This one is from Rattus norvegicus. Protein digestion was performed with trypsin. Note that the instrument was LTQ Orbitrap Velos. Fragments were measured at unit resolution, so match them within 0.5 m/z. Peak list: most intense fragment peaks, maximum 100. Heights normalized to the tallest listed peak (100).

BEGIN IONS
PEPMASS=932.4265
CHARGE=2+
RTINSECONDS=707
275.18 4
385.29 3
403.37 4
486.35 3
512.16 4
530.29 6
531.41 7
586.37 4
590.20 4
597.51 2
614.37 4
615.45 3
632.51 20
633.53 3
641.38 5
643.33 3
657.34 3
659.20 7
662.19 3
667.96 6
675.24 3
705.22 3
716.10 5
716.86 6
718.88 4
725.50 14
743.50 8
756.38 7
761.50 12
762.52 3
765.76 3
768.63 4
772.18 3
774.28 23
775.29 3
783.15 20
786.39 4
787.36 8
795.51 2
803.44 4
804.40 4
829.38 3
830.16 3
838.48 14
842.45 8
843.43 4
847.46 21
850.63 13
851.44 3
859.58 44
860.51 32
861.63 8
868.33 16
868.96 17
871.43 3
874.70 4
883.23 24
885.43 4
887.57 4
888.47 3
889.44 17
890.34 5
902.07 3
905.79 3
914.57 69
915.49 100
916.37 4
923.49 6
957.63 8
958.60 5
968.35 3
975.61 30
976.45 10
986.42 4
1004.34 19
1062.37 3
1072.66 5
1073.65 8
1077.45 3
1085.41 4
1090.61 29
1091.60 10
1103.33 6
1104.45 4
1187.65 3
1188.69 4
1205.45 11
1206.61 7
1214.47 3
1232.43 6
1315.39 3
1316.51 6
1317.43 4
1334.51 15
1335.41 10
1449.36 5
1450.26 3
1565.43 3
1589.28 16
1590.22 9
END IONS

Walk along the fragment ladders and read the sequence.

Neutral mass 1862.838 Da (precursor m/z 932.4265, 2+).

y-ion ladder, read starting at the C-terminus, from H2O plus a proton (19.018):
y2 275.18: +256.16 = possibly K/Q + K/Q
y3 403.37: +128.19 = K/Q
y4 531.41: +128.04 = K/Q
y5 632.51: +101.10 = T
y6 761.50: +128.99 = E
y8 975.61: +214.11 = a mass that would fit D + V, or L/I + T
y9 1090.61: +115.00 = D
y10 1205.45: +114.84 = D
y11 1334.51: +129.06 = E
From the last y ion to the whole peptide (MH+): 529.34 = residues not identified by this step

b ions: N-terminus first, starting mass one proton (1.007):
b ion 530.29: +529.28 = residues not identified by this step
b ion 659.20: +128.91 = E
b ion 774.28: +115.08 = D
b ion 889.44: +115.16 = D
b ion 1004.34: +114.90 = D
b ion 1103.33: +98.99 = V
b ion 1232.43: +129.10 = E

Reading, N- to C-terminus: [529.28]EDDDVET(K/Q)(K/Q)[256.16] (unresolved stretches are given as masses).

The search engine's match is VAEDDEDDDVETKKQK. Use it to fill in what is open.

VAEDD accounts for the 529.28 gap (calc. 529.202).
QK accounts for the 256.16 gap (calc. 256.154).
The whole peptide comes to 1862.838 Da, against 1862.838 measured.

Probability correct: 0.99
Peak assignments: 275.18: y2; 385.29: y3-18; 403.37: y3; 512.16: b5-18; 530.29: b5; 531.41: y4; 614.37: y5-18; 632.51: y5; 633.53: y5 isotope; 641.38: b6-18; 659.20: b6; 725.50: y12^2; 743.50: y6-18; 756.38: b7-18; 761.50: y6; 762.52: y6 isotope; 774.28: b7; 775.29: b7 isotope; 783.15: y13^2; 838.48: y14-18^2; 842.45: y7-18; 847.46: y14^2; 859.58: b15^2; 871.43: b8-18; 883.23: y15^2; 889.44: b8; 890.34: b8 isotope; 957.63: y8-18; 975.61: y8; 976.45: y8 isotope; 986.42: b9-18; 1004.34: b9; 1072.66: y9-18; 1073.65: y9-17; 1085.41: b10-18; 1090.61: y9; 1091.60: y9 isotope; 1103.33: b10; 1104.45: b10 isotope; 1187.65: y10-18; 1205.45: y10; 1206.61: y10 isotope; 1214.47: b11-18; 1232.43: b11; 1315.39: b12-18; 1334.51: y11; 1335.41: y11 isotope